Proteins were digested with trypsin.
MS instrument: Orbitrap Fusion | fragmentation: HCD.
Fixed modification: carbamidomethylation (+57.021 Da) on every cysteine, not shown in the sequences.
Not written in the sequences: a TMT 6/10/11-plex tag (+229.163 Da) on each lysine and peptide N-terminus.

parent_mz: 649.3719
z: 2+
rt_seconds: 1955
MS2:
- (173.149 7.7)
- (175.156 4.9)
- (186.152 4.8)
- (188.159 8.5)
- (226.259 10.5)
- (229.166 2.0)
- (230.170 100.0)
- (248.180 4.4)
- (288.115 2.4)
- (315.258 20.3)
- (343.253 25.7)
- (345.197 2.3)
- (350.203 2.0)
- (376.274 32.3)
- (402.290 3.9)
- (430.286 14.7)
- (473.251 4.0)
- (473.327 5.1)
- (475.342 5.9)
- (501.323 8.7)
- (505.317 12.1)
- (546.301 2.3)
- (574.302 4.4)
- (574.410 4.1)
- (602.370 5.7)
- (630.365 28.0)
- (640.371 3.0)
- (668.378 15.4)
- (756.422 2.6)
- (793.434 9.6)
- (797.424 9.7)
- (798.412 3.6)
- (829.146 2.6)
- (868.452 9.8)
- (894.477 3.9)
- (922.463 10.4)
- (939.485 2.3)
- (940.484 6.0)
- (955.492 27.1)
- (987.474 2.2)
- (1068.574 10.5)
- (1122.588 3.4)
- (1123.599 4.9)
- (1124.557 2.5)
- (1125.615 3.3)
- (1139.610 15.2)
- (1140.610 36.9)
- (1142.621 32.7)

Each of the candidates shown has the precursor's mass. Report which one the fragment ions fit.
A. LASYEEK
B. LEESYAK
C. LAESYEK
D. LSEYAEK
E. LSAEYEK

E, peptide LSAEYEK. b and y ions matched: 8 for A, 4 for B, 8 for C, 8 for D and 12 for E.

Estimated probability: 0.99
Annotation: whole tag (230.17) | a1 (315.26) | b1 (343.25) | y1 (376.27) | a2 (402.29) | b2 (430.29) | a3 (473.33) | b3 (501.32) | y2 (505.32) | a4 (602.37) | b4 (630.37) | parent-18^2 (640.37) | y3 (668.38) | b5 (793.43) | y4 (797.42) | y5 (868.45) | a6 (894.48) | b6 (922.46) | y6 (955.49)